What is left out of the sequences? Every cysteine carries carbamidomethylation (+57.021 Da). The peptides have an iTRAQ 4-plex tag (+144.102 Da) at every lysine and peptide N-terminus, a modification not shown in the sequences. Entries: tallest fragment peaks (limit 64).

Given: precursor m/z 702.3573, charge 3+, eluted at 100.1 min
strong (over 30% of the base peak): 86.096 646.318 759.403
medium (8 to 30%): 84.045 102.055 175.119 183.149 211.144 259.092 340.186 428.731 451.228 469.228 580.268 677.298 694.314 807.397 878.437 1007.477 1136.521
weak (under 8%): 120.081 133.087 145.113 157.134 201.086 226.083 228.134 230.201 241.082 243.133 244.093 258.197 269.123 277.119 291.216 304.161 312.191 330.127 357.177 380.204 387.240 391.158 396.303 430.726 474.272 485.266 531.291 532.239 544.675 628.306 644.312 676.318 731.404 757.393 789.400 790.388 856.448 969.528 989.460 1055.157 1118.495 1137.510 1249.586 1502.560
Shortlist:
1. LESGDLPLEEALNEFER - 99%
Elemental formula: C89[13C]3H145N22[15N]O33; Mass error: +2.6 ppm; Explained intensity: 90%; Measured neutral mass: 2104.050 Da; Stretches of unproven order: none
Marked peaks: 175.119 = y1, 304.161 = y2, 451.228 = y3, 580.268 = y4, 694.314 = y5, 807.397 = y6, 878.437 = y7, 1007.477 = y8, 1136.521 = y9, 1249.586 = y10, 258.197 = b1, 387.240 = b2, 474.272 = b3, 531.291 = b4, 646.318 = b5, 759.403 = b6, 856.448 = b7, 969.528 = b8, 676.318 = y5-H2O, 677.298 = y5-NH3, 789.400 = y6-H2O, 790.388 = y6-NH3, 989.460 = y8-H2O, 1118.495 = y9-H2O, 628.306 = b5-H2O, 230.201 = a1, 731.404 = a6, 183.149 = internal LP-CO, 201.086 = internal EA, 211.144 = internal LP, 226.083 = internal NE-H2O, 228.134 = internal LN, 241.082 = internal EE-H2O, 243.133 = internal LE, 244.093 = internal NE, 259.092 = internal EE, 277.119 = internal EF, 330.127 = internal EEA, 340.186 = internal PLE, 357.177 = internal LNE, 391.158 = internal NEF, 469.228 = internal PLEE, 84.045 = imm E-H2O, 86.096 = imm L/I, 102.055 = imm E, 120.081 = imm F

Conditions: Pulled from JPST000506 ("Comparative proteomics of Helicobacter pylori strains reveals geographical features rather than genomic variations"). Protease used: trypsin.